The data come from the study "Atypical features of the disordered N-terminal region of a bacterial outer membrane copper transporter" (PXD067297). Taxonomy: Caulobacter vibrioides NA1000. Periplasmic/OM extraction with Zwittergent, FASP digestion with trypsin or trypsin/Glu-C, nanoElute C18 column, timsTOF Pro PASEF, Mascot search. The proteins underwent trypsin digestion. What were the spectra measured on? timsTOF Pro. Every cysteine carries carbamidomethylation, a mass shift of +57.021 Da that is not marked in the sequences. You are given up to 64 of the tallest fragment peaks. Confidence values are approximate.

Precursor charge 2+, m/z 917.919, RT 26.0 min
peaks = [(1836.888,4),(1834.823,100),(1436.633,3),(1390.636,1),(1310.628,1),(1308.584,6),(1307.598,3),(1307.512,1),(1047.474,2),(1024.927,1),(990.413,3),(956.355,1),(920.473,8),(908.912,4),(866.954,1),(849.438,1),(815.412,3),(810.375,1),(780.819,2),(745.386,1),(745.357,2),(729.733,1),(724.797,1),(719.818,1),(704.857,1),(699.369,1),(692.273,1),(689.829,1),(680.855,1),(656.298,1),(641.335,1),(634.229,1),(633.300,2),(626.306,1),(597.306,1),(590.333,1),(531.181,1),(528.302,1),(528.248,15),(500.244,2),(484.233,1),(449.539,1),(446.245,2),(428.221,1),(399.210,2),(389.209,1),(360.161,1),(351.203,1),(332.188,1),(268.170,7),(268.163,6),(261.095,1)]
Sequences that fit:
  PAVMEPYSDNVADGGGQK 90%
Modified residues: none; Molecular formula: C77H119N21O29S; Calculated monoisotopic mass: 1833.8203 Da; Intensity explained: 65%; Bond coverage: 7 of 17; Source protein: Methyl-accepting chemotaxis protein (CCNA_02935, A0A0H3CDH1); Protein positions: 175-192; Species: Caulobacter vibrioides; Stretches of unproven order: P1-V3, P6-Y7, S8-D9, N10-G14, G16-K18
Peak labels:
* 1834.823 = precursor
* 528.248 = b5
* 268.163 = b3
* 908.912 = precursor-H2O^2+
* 1436.633 = y14
* 1307.598 = y13
* 990.413 = b9
* 399.210 = b4
* 1047.474 = y11
* 332.188 = y3
* 389.209 = y4